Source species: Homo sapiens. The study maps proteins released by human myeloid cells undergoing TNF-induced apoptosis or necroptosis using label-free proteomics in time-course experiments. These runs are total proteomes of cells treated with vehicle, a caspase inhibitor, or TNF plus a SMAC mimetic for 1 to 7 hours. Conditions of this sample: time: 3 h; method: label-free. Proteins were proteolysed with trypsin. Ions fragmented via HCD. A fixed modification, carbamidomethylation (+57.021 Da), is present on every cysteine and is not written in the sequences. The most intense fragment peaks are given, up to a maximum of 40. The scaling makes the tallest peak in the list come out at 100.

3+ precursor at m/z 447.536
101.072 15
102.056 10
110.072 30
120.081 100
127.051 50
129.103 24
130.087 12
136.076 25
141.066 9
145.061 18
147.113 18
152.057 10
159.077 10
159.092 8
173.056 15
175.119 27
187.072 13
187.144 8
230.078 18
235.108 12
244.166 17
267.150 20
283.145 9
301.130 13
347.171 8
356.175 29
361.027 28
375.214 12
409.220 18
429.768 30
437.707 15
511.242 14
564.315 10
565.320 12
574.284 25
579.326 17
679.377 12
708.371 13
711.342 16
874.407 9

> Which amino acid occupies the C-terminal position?
Lysine, written K.

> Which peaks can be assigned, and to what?
| m/z | ion |
|---|---|
| 147.113 | y1 +K |
| 244.166 | y2 +P |
| 574.284 | y5 +SEN |
| 711.342 | y6 +H |
| 356.175 | y6^2 |
| 874.407 | y7 +Y |
| 437.707 | y7^2 |
| 511.242 | y8^2 +F |
| 173.056 | b2 +GD |
| 129.103 | y1-H2O |
| 130.087 | y1-NH3 |
| 347.171 | y6-H2O^2 |
| 145.061 | a2 |
| 301.130 | YH internal |
| 102.056 | imm. E |
| 110.072 | imm. H |
| 120.081 | imm. F |
| 136.076 | imm. Y |

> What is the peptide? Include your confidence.
GDFFYHSENPK (confidence 99%)

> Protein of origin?
Transmembrane protein 43 (TMEM43, Q9BTV4), residues 222 to 232.

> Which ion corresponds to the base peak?
At m/z 120.081 the ion is imm. F, which denotes the immonium ion of phenylalanine.